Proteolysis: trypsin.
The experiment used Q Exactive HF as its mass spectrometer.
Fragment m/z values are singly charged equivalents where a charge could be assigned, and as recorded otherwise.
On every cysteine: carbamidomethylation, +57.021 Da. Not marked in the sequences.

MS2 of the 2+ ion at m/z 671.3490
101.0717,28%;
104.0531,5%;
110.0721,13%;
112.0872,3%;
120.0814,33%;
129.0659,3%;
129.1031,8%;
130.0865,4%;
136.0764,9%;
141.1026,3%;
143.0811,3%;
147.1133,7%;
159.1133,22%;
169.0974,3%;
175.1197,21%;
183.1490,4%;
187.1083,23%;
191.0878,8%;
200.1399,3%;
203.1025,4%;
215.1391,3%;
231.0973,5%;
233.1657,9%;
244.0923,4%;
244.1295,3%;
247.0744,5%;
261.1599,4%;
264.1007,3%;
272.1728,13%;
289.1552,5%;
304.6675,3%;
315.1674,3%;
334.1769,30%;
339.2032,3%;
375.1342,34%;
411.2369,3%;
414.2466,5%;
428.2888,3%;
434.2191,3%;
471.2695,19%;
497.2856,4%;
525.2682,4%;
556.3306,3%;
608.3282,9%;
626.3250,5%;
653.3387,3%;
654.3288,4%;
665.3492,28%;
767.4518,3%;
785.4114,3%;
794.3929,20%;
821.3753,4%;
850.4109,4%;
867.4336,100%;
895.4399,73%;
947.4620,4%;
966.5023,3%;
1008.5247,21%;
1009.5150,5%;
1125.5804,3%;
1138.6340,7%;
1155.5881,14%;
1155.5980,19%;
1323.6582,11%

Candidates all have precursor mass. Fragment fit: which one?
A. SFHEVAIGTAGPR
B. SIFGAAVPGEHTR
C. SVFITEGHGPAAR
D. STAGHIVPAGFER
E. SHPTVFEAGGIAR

The answer is C. For the b and y ions, the match counts are 2 for A, 1 for B, 12 for C, 1 for D and 1 for E.

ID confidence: 99%
Labelled peaks:
y9 895.4399
imm F 120.0814
b3 334.1769
y7 665.3492
b2 187.1083
a2 159.1133
y10 1008.5247
y1 175.1197
y8 794.3929
y5 471.2695
y11 1155.5881
imm H 110.0721
internal-FI-CO 233.1657
y6 608.3282
internal-TE 231.0973
y4 414.2466
internal-TE-CO 203.1025
internal-FI 261.1599
internal-IT 215.1391
y6++ 304.6675
imm R-NH3 112.0872
internal-AA 143.0811
b2-H2O 169.0974